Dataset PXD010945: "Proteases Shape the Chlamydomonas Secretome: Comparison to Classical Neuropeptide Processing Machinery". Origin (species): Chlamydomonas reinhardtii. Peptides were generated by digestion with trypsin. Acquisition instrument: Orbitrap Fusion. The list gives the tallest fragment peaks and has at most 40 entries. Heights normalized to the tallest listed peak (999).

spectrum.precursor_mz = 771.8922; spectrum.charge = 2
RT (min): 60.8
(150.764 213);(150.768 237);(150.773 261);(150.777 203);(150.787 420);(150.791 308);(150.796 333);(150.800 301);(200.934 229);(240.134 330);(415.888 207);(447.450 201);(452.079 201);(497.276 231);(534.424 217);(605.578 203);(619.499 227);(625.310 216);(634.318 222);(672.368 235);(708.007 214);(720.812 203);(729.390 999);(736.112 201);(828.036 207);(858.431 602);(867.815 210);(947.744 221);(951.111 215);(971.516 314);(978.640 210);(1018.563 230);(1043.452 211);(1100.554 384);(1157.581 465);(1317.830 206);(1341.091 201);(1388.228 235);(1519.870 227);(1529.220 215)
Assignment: GTVQGELEGPTEAVR 0.90
Mods: none
Theoretical neutral mass: 1541.7686 Da
Precursor error: +0.8 ppm
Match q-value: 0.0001
Precursor neutral mass: 1541.770 Da
Order taken from the database: G1-Q4, P10-R15
What each peak is:
729.39,y7
858.43,y8
1157.58,y11
1100.55,y10
240.13,b3-H2O
971.52,y9
672.37,y6
634.32,y12-H2O²⁺